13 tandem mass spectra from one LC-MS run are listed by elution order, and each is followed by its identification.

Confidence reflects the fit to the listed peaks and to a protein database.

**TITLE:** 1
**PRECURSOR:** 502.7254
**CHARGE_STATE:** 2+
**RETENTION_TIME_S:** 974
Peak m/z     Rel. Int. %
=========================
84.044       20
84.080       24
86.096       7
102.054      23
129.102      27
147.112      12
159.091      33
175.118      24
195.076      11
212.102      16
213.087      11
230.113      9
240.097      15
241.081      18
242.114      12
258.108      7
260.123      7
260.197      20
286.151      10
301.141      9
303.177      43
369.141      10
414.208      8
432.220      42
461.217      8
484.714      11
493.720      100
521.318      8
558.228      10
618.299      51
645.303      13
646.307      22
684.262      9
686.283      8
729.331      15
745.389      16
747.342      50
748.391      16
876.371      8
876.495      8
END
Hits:
#1 QEEWEQR [very high]
Assigned peaks: E-18 immonium = 84.044, E immonium = 102.054, W immonium = 159.091, y1 = 175.118, a2 = 230.113, b2-18 = 240.097, b2-17 = 241.081, b2 = 258.108, y2-17 = 286.151, y4-17^2 = 301.141, y2 = 303.177, b3-18 = 369.141, y3-18 = 414.208, y3 = 432.220, p-18^2 = 493.720, y4 = 618.299, b5-18 = 684.262, y5-18 = 729.331, y5 = 747.342

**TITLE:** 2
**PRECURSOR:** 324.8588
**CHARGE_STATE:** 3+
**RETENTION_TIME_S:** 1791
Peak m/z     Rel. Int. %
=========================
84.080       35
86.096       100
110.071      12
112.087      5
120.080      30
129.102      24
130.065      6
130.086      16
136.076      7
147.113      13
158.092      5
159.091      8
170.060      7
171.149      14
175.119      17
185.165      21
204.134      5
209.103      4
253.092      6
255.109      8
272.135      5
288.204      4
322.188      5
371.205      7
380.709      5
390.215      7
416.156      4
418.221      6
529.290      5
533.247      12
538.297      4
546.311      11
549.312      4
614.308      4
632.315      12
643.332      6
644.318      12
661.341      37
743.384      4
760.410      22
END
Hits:
#1 LVVDRWGK [very high]
Assigned peaks: K-17 immonium = 84.080, L/I immonium = 86.096, R-17 immonium = 112.087, y1-18 = 129.102, y1-17 = 130.086, y1 = 147.113, W immonium = 159.091, a2 = 185.165, y2 = 204.134, int(DR) = 272.135, int(VDR) = 371.205, y6^2 = 380.709, y3 = 390.215, y4-17 = 529.290, y4 = 546.311, y5-18 = 643.332, y5-17 = 644.318, y5 = 661.341, y6-17 = 743.384, y6 = 760.410

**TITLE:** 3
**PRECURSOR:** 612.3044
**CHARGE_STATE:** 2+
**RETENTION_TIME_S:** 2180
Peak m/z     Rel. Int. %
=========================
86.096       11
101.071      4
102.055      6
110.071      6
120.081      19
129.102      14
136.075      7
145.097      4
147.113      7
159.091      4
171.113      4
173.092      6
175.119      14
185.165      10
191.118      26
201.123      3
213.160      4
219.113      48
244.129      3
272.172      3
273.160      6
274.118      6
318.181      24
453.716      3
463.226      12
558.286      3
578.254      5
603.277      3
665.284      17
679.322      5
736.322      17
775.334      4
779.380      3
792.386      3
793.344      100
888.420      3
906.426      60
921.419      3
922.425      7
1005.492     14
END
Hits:
#1 AFVIGASDSNSR [very high]
Assigned peaks: L/I immonium = 86.096, F immonium = 120.081, int(IG) = 171.113, y1 = 175.119, int(VI-28) = 185.165, a2 = 191.118, int(VI) = 213.160, b2 = 219.113, b3 = 318.181, y9^2 = 453.716, y4 = 463.226, y5 = 578.254, y6 = 665.284, y7 = 736.322, y8-18 = 775.334, y8 = 793.344, y9-18 = 888.420, y9 = 906.426, y10 = 1005.492

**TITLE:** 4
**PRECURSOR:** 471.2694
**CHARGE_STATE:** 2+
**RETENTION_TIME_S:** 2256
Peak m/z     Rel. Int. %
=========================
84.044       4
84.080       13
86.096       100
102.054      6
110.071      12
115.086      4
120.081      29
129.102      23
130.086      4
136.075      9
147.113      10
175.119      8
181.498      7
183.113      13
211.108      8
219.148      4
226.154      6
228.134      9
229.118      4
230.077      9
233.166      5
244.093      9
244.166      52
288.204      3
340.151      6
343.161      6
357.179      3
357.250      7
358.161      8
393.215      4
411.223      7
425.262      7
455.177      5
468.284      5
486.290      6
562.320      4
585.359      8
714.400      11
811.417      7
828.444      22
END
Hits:
#1 INEVEIPK [very high]
Assigned peaks: E-18 immonium = 84.044, K-17 immonium = 84.080, L/I immonium = 86.096, E immonium = 102.054, y1-18 = 129.102, y1-17 = 130.086, y1 = 147.113, b2-17 = 211.108, y2-18 = 226.154, b2 = 228.134, int(EV) = 229.118, int(NE) = 244.093, y2 = 244.166, b3-17 = 340.151, int(NEV) = 343.161, b3 = 357.179, y3 = 357.250, int(EVE) = 358.161, y4-18 = 468.284, y4 = 486.290, y5 = 585.359, y6 = 714.400, y7-17 = 811.417, y7 = 828.444

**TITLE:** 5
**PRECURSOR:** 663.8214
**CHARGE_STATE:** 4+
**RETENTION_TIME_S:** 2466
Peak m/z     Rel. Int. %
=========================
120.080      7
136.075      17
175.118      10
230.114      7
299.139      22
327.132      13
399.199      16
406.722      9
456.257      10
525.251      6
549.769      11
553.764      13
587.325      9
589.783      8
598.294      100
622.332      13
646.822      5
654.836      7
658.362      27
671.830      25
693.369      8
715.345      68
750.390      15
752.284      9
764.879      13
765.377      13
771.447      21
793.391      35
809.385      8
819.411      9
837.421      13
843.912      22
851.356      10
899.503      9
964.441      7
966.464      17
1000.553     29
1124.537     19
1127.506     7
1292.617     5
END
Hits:
#1 RPAPAEAGSETGVSFPGGGDAERPPSR [high]
Assigned peaks: F immonium = 120.080, y1 = 175.118, y12^3 = 399.199, y7^2 = 406.722, y4 = 456.257, b11-18^2 = 525.251, y11^2 = 549.769, b12-18^2 = 553.764, y12-17^2 = 589.783, y12^2 = 598.294, b6 = 622.332, y13^2 = 671.830, b7 = 693.369, y14^2 = 715.345, b8 = 750.390, y15^2 = 764.879, y15^2 M+1 = 765.377, y16^2 = 793.391, b9-18 = 819.411, b9 = 837.421, y17^2 = 843.912, b10 = 966.464, b12 = 1124.537, b14-18 = 1292.617
Apparently also in the isolation window: YYTQLANQAVR, 2+, precursor 663.84. Ions: b2 = 327.132, y5 = 587.325, y6 = 658.362, y7 = 771.447, y8 = 899.503, y9 = 1000.553

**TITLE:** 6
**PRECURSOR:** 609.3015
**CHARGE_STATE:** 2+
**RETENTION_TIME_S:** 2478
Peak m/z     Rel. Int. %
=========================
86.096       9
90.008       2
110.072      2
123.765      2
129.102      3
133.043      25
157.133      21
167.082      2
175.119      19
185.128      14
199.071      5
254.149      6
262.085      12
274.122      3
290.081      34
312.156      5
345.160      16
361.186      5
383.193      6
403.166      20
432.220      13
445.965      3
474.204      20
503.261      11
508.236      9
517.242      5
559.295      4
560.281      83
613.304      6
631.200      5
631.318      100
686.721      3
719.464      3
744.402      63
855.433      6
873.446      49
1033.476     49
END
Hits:
#1 ALC[+57.0215]ELAGAAADR [very high]
Assigned peaks: L/I immonium = 86.096, C(cam) immonium = 133.043, a2 = 157.133, y1 = 175.119, b2 = 185.128, int(C[+57.0215]E-28) = 262.085, int(LC[+57.0215]) = 274.122, int(C[+57.0215]E) = 290.081, b3 = 345.160, y3 = 361.186, int(LC[+57.0215]E) = 403.166, y4 = 432.220, b4 = 474.204, y5 = 503.261, y10-18^2 = 508.236, y10^2 = 517.242, y6 = 560.281, y7-18 = 613.304, y7 = 631.318, y8 = 744.402, y9-18 = 855.433, y9 = 873.446, y10 = 1033.476

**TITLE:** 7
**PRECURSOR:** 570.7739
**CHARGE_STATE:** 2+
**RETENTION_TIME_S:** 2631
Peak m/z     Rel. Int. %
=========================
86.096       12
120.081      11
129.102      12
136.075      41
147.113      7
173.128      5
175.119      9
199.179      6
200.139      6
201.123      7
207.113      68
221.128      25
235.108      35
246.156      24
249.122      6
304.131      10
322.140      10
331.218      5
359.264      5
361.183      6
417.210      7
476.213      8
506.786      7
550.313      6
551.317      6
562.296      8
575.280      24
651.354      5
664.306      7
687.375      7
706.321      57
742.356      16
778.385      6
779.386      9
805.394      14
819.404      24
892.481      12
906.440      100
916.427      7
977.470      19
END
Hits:
#1 YASLMVDDAR [very high]
Assigned peaks: L/I immonium = 86.096, Y immonium = 136.075, int(SL-28) = 173.128, y1 = 175.119, int(SL) = 201.123, a2 = 207.113, b2 = 235.108, y2 = 246.156, b3-18 = 304.131, b3 = 322.140, y3 = 361.183, b4-18 = 417.210, y4 = 476.213, y5 = 575.280, y6 = 706.321, y7 = 819.404, y8 = 906.440, y9 = 977.470

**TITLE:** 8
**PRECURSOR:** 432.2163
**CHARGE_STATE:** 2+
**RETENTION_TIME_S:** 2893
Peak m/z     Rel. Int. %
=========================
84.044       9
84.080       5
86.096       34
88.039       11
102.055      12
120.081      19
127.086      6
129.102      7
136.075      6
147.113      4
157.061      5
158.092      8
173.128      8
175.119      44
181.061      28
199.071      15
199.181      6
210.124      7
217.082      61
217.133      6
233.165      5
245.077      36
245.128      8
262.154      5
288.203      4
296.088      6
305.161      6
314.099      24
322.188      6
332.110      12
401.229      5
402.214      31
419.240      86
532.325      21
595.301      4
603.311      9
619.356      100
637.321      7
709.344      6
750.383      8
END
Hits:
#1 DESLPFR [very high]
Assigned peaks: E-18 immonium = 84.044, L/I immonium = 86.096, a1 = 88.039, E immonium = 102.055, F immonium = 120.081, y1-17 = 158.092, y1 = 175.119, a2 = 217.082, int(PF-28) = 217.133, b2 = 245.077, int(PF) = 245.128, y2-17 = 305.161, b3-18 = 314.099, y2 = 322.188, b3 = 332.110, y3-18 = 401.229, y3-17 = 402.214, y3 = 419.240, y4 = 532.325, y5 = 619.356

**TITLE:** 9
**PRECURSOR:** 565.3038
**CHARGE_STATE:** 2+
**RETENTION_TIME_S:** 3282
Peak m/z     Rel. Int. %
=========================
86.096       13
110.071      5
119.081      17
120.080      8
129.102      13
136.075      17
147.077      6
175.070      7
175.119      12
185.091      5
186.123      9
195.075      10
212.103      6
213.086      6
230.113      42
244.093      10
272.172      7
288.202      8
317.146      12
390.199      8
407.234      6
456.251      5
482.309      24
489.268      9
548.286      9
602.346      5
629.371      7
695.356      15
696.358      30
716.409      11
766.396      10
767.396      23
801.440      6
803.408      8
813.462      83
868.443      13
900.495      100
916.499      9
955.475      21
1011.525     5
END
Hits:
#1 TQSPSFPLPR [very high]
Assigned peaks: L/I immonium = 86.096, F immonium = 120.080, y1 = 175.119, int(SP) = 185.091, b2-18 = 212.103, b2-17 = 213.086, b2 = 230.113, y2 = 272.172, b3 = 317.146, y7^2 = 407.234, y4 = 482.309, y5 = 629.371, y6 = 716.409, y7 = 813.462, y8 = 900.495, y9-17 = 1011.525

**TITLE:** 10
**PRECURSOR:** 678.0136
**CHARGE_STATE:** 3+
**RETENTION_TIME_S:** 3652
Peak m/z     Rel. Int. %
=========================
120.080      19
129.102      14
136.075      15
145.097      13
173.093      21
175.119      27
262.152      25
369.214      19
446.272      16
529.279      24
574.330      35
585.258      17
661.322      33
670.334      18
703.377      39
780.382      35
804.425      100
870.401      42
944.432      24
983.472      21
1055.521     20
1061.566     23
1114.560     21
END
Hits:
#1 TATIATEPADSGITEQAISR [high]
Assigned peaks: a2 = 145.097, b2 = 173.093, y1 = 175.119, y2 = 262.152, b4-18 = 369.214, y4 = 446.272, y5 = 574.330, b7-18 = 670.334, y6 = 703.377, y7 = 804.425, y10 = 1061.566

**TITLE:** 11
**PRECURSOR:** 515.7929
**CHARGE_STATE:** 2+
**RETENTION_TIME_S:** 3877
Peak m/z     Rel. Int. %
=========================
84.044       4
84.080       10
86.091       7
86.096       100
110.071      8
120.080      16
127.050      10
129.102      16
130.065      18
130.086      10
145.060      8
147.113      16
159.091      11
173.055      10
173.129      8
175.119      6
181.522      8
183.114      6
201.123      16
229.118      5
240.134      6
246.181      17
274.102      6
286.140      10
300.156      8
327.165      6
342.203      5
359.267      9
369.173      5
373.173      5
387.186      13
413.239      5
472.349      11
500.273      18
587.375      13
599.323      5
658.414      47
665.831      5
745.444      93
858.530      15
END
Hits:
#1 GDLSADLLVK [very high]
Assigned peaks: K-17 immonium = 84.080, L/I immonium = 86.096, y1-18 = 129.102, y1-17 = 130.086, a2 = 145.060, y1 = 147.113, b2 = 173.055, int(LS-28) = 173.129, int(LS-18) = 183.114, int(LS) = 201.123, int(DL) = 229.118, y2 = 246.181, int(SAD) = 274.102, b3 = 286.140, int(ADL) = 300.156, int(DLL) = 342.203, y3 = 359.267, b4 = 373.173, int(DLSA) = 387.186, int(ADLL) = 413.239, y4 = 472.349, y5 = 587.375, y6 = 658.414, y7 = 745.444, y8 = 858.530

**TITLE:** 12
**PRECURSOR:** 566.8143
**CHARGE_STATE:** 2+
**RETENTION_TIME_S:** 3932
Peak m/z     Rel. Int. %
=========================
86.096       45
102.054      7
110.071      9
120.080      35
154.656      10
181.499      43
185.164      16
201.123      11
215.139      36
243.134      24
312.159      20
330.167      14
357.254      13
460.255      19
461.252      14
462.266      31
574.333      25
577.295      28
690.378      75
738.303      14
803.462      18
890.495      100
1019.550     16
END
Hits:
#1 LESILDSSLR [very high]
Assigned peaks: L/I immonium = 86.096, E immonium = 102.054, int(SI) = 201.123, a2 = 215.139, b2 = 243.134, b3-18 = 312.159, b3 = 330.167, y4 = 462.266, y5 = 577.295, y6 = 690.378, y7 = 803.462, y8 = 890.495, y9 = 1019.550

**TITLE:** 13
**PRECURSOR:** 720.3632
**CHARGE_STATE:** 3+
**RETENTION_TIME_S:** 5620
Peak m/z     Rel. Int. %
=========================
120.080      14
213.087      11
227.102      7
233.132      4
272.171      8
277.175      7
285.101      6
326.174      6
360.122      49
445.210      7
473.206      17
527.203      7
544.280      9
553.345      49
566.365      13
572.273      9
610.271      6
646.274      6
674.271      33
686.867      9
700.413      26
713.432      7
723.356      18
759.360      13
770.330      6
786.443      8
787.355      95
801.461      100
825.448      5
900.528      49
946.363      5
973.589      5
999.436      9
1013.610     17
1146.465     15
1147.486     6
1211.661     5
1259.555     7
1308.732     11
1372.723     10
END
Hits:
#1 HM[+15.9949]QNFIPDM[+15.9949]LVTFPLAPR [very high]
Assigned peaks: F immonium = 120.080, int(PD) = 213.087, y2 = 272.171, y5^2 = 277.175, b2 = 285.101, int(PDM[+15.9949]) = 360.122, int(IPDM[+15.9949]) = 473.206, b4 = 527.203, y5 = 553.345, int(PDM[+15.9949]LV) = 572.273, b5-64 = 610.271, a5 = 646.274, b5 = 674.271, y12^2 = 686.867, y6 = 700.413, b6-64 = 723.356, a6 = 759.360, b6-17 = 770.330, b6 = 787.355, y7 = 801.461, y8 = 900.528, b8 = 999.436, y9 = 1013.610, b9 = 1146.465, b10 = 1259.555, y12-64 = 1308.732, y12 = 1372.723

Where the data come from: In terms of species, the sample is from Toxoplasma gondii ME49. Sample details: strain: ME49; extract: in-gel tryptic digest. Cleavage enzyme: trypsin. Instrument | Orbitrap Eclipse.